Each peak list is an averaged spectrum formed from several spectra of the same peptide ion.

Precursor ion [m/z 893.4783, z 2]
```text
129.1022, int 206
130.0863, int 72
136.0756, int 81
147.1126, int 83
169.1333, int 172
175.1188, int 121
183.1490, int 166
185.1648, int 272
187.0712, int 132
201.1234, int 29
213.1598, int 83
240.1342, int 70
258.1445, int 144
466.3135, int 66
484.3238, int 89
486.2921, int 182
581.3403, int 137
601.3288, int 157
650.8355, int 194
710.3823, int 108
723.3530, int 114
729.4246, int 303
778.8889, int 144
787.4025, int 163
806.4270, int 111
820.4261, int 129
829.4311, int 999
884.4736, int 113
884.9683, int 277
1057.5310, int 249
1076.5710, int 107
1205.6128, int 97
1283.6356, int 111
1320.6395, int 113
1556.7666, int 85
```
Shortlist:
1. VLPRDEFAESRPLEK (very strong, 99%)
Bond coverage: 7 of 14
Protein: Probable acrylyl-CoA reductase AcuI (acuI, P26646)
Residues: 195-209
Order taken from the database: V1-L2, P3-R4, F7-E9, S10-R11, P12-E14
Peak assignments: {"y1-H2O": 129.10, "y1-NH3": 130.09, "y1": 147.11, "a2": 185.16, "b2": 213.16, "y2-H2O": 258.14, "b4": 466.31, "y4": 486.29, "b5": 581.34, "b11 2+": 650.84, "b6": 710.38, "y6": 729.42, "y13-NH3 2+": 778.89, "y13 2+": 787.40, "b14 2+": 820.43, "precursor-H2O 2+": 884.47, "precursor-NH3 2+": 884.97, "b9": 1057.53, "y9": 1076.57, "y10": 1205.61, "b11-NH3": 1283.64, "y11": 1320.64, "y13-NH3": 1556.77}

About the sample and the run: The analysed material came from Escherichia coli. Fragment ions were generated by HCD.